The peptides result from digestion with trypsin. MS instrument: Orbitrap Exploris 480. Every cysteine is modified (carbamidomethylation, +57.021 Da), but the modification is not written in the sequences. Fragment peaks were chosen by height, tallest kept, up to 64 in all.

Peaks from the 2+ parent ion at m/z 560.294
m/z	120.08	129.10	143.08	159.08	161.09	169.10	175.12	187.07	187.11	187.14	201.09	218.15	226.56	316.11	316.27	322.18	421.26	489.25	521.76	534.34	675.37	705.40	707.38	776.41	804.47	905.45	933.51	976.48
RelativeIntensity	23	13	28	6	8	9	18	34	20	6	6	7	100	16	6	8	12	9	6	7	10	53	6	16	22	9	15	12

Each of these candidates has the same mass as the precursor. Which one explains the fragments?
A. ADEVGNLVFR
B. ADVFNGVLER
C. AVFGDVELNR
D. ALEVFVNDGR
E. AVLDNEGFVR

The answer is A, ADEVGNLVFR. For the b and y ions, the match counts are 9 for A, 3 for B, 1 for C, 1 for D and 2 for E.

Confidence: 99%
Assigned peaks: 120.08 -> imm(F) | 159.08 -> a2 | 175.12 -> y1 | 187.07 -> b2 | 316.11 -> b3 | 322.18 -> y2 | 421.26 -> y3 | 534.34 -> y4 | 705.40 -> y6 | 804.47 -> y7 | 933.51 -> y8